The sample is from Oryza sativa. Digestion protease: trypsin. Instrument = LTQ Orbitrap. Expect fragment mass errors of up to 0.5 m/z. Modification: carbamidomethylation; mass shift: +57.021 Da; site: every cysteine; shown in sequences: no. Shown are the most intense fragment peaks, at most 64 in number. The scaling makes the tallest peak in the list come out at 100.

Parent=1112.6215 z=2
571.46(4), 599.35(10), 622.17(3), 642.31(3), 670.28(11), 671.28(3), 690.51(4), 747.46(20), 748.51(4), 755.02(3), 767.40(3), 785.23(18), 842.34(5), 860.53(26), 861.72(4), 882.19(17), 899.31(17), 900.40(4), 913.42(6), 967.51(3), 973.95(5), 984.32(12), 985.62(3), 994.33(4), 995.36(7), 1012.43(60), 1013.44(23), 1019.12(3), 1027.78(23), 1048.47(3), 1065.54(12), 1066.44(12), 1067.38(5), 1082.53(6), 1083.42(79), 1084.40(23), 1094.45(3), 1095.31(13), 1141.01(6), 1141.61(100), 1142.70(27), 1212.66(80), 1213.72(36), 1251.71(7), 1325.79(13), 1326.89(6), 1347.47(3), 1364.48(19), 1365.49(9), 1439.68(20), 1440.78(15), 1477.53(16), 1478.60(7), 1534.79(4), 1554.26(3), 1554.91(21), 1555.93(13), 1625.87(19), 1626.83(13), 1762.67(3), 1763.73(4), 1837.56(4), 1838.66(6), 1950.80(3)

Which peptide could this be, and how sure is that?
AVSGFHADNIAPAILGGFVLVR
Conf.: 99%

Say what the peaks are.
571.46: y11++, 599.35: b6+, 642.31: a7+, 670.28: b7+, 671.28: b7+ iso1, 690.51: y6+, 747.46: y7+, 748.51: y7+ iso1, 767.40: b8-H2O+, 785.23: b8+, 860.53: y8+, 861.72: y8+ iso1, 882.19: y17++ or b9-NH3+, 899.31: b9+, 900.40: b9+ iso1, 984.32: a10+ or y19++, 994.33: b10-H2O+, 995.36: b10-NH3+, 1012.43: b10+, 1013.44: b10+ iso1, 1027.78: y20++, 1065.54: b11-H2O+, 1083.42: b11+, 1084.40: b11+ iso1, 1141.61: y11+, 1142.70: y11+ iso1, 1212.66: y12+, 1213.72: y12+ iso1, 1251.71: b13+, 1325.79: y13+, 1326.89: y13+ iso1, 1364.48: b14+, 1365.49: b14+ iso1, 1439.68: y14+, 1440.78: y14+ iso1, 1534.79: b16+, 1554.91: y15+, 1555.93: y15+ iso1, 1625.87: y16+, 1626.83: y16+ iso1

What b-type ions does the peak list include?
b6, b7, b8, b9, b10, b11, b13, b14 and b16.